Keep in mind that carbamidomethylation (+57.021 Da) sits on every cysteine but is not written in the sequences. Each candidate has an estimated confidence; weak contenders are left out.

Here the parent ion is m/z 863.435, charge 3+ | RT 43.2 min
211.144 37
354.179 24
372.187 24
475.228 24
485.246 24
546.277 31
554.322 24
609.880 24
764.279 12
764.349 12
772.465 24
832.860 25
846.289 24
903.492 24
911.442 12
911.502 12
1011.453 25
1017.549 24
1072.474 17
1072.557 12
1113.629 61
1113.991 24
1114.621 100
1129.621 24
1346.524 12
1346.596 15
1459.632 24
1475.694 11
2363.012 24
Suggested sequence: TAQAINDFNNGESLPLMILANWR 60%
Precursor neutral mass: 2587.283 Da
Peak identities:
| m/z | ion |
|---|---|
| 354.18 | b4-H2O |
| 372.19 | b4 |
| 546.28 | y4 |
| 903.49 | y7 |
| 1072.47 | b10-NH3 |
| 1113.63 | y9 |
| 1475.69 | b14 |

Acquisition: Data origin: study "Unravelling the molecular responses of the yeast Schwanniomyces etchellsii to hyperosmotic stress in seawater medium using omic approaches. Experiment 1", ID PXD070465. The sample: organism: Schwanniomyces etchellsii; strain: CECT 11406; material: yeast cells. The digest was prepared with trypsin. Instrument used: TripleTOF 6600+.